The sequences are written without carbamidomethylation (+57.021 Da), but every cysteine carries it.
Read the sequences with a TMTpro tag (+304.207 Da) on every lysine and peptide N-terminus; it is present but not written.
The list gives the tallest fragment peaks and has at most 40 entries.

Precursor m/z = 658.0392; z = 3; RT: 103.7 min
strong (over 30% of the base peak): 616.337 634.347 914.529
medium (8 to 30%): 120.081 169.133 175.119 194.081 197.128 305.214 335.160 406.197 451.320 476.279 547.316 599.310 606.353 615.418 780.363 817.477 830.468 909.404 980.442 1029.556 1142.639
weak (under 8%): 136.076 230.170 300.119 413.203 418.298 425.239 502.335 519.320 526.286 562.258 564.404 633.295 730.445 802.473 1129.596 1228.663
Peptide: GNASPVLDPSDLILTR [99%]
Chemical formula: C80[13C]7H147N21[15N]2O28
Theoretical neutral mass: 1971.0961 Da
Explained intensity: 72%
Bonds covered: 11 of 15
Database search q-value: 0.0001
Order not shown by the fragments: G1-N2, P5-V6, I13-T15
Matched peaks:
y1 +R: 175.119
y4 +ILT: 502.335
y5 +L: 615.418
y6 +D: 730.445
y7 +S: 817.477
y8 +P: 914.529
y9 +D: 1029.556
y10 +L: 1142.639
b2 +GN: 476.279
b3 +A: 547.316
b4 +S: 634.347
b6 +PV: 830.468
b4-18: 616.337
a3: 519.320
a4: 606.353
a6: 802.473
PV-28 internal: 169.133
PV internal: 197.128
DPS internal: 300.119
LDPS internal: 413.203
PVLD internal: 425.239
PSDLI internal: 526.286
cleaved tag: 305.214

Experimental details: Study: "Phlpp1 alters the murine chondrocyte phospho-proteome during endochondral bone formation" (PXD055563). Source organism: Mus musculus. Sample conditions: material: chondrocytes; extract: total protein (unenriched); fraction: 04. The peptides result from digestion with trypsin. Spectrometer: Orbitrap Fusion Lumos.